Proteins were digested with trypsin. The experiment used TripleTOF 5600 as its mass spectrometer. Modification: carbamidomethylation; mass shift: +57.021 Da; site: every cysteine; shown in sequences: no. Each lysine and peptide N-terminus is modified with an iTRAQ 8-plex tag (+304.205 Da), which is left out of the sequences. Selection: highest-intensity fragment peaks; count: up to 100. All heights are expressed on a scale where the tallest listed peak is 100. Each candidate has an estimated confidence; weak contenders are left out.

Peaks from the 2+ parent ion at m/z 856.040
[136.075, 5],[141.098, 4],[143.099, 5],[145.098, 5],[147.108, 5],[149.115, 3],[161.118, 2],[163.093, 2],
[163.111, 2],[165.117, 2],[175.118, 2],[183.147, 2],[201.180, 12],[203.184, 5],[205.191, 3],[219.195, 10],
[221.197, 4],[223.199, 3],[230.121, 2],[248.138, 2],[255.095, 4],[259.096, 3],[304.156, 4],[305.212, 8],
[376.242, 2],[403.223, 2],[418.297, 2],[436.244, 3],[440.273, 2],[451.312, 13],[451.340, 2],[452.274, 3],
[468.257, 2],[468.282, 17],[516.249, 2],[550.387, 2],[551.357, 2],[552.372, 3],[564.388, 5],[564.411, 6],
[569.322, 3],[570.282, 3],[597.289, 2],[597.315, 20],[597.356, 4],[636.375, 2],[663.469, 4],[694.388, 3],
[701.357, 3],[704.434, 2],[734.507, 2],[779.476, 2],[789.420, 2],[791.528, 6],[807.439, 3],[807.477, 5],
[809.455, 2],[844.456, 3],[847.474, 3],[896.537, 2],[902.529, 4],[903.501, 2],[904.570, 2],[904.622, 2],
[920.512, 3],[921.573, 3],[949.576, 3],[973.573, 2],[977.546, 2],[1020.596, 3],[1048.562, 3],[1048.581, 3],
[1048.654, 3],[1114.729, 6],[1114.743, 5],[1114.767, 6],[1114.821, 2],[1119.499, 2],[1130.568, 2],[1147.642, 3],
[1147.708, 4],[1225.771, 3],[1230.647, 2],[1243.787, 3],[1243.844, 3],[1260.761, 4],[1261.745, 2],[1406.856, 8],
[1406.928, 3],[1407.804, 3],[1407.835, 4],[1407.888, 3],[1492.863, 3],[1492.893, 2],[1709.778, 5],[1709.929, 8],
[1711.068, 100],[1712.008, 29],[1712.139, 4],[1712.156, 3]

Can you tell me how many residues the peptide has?
Its length is 10 residues.

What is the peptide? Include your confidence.
YEPILGAVIK
Confidence: 99%

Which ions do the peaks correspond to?
136.075  immonium Y
305.212  cleaved tag
440.273  a1
451.312  y1
468.282  b1
551.357  internal PILGAV
564.411  y2
569.322  a2
597.315  b2
663.469  y3
734.507  y4
791.528  y5
902.529  b5-H2O
904.622  y6
977.546  b6
1020.596  a7
1048.581  b7
1114.743  y8
1225.771  y9-H2O
1243.787  y9
1260.761  b9
1711.068  p

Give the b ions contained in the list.
b1, b2, b6, b7 and b9.

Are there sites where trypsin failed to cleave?
Zero missed sites.